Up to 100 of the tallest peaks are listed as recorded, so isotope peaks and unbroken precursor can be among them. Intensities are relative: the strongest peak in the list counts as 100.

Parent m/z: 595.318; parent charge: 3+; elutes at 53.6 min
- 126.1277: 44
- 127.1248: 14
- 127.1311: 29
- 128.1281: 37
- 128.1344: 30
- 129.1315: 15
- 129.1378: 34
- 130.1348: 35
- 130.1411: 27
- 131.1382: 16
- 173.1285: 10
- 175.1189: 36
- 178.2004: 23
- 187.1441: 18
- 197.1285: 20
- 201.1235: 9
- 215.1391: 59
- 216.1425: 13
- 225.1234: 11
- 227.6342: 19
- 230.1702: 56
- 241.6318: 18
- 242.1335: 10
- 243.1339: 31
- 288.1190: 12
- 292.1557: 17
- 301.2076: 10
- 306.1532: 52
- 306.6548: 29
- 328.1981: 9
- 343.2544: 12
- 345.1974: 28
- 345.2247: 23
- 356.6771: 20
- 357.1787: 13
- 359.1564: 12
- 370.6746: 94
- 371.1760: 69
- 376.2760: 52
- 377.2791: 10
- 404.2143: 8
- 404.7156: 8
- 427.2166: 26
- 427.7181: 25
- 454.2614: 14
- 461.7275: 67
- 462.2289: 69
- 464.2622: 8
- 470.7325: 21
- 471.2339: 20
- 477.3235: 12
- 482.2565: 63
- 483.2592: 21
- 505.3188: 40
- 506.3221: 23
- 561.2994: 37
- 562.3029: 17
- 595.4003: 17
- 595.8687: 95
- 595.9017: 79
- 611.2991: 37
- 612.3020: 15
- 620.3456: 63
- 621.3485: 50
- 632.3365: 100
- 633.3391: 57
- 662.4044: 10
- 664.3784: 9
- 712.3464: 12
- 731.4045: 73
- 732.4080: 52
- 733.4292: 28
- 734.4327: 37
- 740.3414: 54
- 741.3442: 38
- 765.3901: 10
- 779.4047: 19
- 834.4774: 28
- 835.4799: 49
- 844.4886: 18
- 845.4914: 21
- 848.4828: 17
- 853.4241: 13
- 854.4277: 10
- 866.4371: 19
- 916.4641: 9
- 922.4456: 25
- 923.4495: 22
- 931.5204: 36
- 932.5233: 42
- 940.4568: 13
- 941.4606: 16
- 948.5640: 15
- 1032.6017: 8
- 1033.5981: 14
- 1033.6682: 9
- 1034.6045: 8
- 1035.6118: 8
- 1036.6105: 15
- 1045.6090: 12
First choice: [TMT6plex]-DHEELSLVASEAVR
Confidence in the match: 99%
Molecular formula: C73[13C]4H127N20[15N]O27
Calculated mass: 1782.9315 Da
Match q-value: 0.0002
Source protein: Carboxypeptidase B2 (Cpb2, Q9JHH6)
Protein's organism: Mus musculus
Measured neutral mass: 1782.932 Da
What each peak is: y6 632.3365 | b4 2+ 370.6746 | y7 731.4045 | b4 2+ iso1 371.1760 | b6-H2O 2+ iso1 462.2289 | b6-H2O 2+ 461.7275 | b2 482.2565 | internal EL-CO 215.1391 | y6 iso1 633.3391 | intact tag 230.1702 | b4 740.3414 | y7 iso1 732.4080 | b3 2+ 306.1532 | reporter ion 126.1277 | y9 iso1 932.5233 | b4 iso1 741.3442 | b3 611.2991 | reporter ion 128.1281 | y5 561.2994 | y9 931.5204 | y1 175.1189 | reporter ion 130.1348 | reporter ion 129.1378 | internal EL 243.1339 | reporter ion 128.1344 | b3 2+ iso1 306.6548 | reporter ion 127.1311 | b1 345.1974 | reporter ion 130.1411 | b5 2+ 427.2166 | b5 2+ iso1 427.7181 | b6-H2O 922.4456 | y3 345.2247 | b6-H2O iso1 923.4495 | b6 2+ 470.7325 | b2 iso1 483.2592 | b6 2+ iso1 471.2339 | y8 844.4886 | b2 2+ 241.6318 | y5 iso1 562.3029 | reporter ion 131.1382 | b3 iso1 612.3020 | reporter ion 129.1315 | a2 454.2614 | reporter ion 127.1248 | internal EL-CO iso1 216.1425 | b5 853.4241 | b6 940.4568 | internal ASE 288.1190 | a4 712.3464 | internal ASEA 359.1564 | internal EL-H2O 225.1234 | b5 iso1 854.4277 | b2 2+ iso1 242.1335 | internal LS-CO 173.1285 | internal LS 201.1235 | y3-NH3 328.1981

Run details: This sample is of Mus musculus origin. Proteolysis was carried out with trypsin. Data were collected with HCD fragmentation on Orbitrap Fusion Lumos.